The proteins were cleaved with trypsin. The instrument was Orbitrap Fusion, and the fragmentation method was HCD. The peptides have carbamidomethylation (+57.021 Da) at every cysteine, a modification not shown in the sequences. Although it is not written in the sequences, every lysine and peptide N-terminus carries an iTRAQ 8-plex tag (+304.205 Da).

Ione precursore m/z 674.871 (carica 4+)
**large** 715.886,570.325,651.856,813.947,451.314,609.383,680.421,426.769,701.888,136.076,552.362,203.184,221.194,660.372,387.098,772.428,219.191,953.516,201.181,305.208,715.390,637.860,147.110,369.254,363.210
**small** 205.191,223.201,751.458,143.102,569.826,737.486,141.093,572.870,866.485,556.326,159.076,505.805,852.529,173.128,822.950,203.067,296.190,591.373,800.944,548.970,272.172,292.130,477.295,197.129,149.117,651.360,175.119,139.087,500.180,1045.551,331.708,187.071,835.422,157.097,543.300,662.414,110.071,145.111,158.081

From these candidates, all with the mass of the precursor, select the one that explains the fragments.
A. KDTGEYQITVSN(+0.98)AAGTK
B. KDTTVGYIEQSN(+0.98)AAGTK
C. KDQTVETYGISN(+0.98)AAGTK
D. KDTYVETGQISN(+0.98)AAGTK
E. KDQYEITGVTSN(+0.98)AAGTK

Which one? A, KDTGEYQITVSN(+0.98)AAGTK.

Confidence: 99%
Marked peaks:
715.89: b7++
570.33: b5++
651.86: b6++
813.95: b9-H2O++
451.31: y1
609.38: y3
680.42: y4
426.77: b2++
136.08: immonium Y
552.36: y2
772.43: b8++
953.52: y7
305.21: intact tag
369.25: b1++
751.46: y5
866.49: y6
159.08: internal TG
505.81: b4++
852.53: b2
822.95: b9++
203.07: internal SN(+0.98)
296.19: y3-H2O++
591.37: y3-H2O
477.30: b3++
331.71: y4-H2O++
187.07: internal GE
835.42: y13-NH3++
662.41: y4-H2O